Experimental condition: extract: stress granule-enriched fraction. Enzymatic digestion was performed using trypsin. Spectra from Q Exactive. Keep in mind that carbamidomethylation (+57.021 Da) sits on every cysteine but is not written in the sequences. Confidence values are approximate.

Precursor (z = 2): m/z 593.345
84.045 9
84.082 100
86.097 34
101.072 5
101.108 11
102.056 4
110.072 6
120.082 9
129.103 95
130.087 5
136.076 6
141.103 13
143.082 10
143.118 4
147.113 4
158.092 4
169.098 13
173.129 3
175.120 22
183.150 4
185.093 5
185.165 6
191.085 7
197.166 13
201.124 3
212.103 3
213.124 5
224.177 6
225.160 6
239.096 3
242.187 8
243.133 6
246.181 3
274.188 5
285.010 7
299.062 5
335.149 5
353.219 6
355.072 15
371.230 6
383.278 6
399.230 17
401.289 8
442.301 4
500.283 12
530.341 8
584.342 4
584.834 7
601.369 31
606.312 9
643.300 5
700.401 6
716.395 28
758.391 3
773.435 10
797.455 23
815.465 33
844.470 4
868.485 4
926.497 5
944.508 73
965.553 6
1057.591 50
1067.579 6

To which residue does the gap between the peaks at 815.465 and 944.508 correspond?
The distance between the peaks is 129.043, which fits the residue mass of glutamate (E), 129.043.

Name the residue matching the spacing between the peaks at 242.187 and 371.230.
The match is glutamate (E): gap 129.043, residue mass 129.043.

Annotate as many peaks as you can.
* 84.045 = immonium E-H2O
* 84.082 = immonium K-NH3
* 86.097 = immonium L/I
* 101.108 = a1
* 102.056 = immonium E
* 158.092 = y1-NH3
* 175.120 = y1
* 224.177 = b2-H2O
* 225.160 = b2-NH3
* 242.187 = b2
* 243.133 = internal LE
* 353.219 = b3-H2O
* 371.230 = b3
* 383.278 = y3-H2O
* 399.230 = y7-H2O²⁺
* 401.289 = y3
* 584.342 = p-H2O²⁺
* 584.834 = p-NH3²⁺
* 601.369 = y5
* 716.395 = y6
* 797.455 = y7-H2O
* 815.465 = y7
* 926.497 = y8-H2O
* 944.508 = y8
* 1057.591 = y9

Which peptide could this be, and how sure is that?
KLEVDAELLR [very high, 99%]

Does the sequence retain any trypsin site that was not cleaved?
Cleavage did not occur after K1; the total is 1.

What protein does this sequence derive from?
pyridoxal 5'-phosphate synthase (glutamine hydrolyzing) (FUG_LOCUS89294, A0A2H3HSR7, Gibberella zeae), residues 205 to 214.

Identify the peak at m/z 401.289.
m/z 401.289 corresponds to y3, i.e. the last 3 residues (LLR), charge 1+.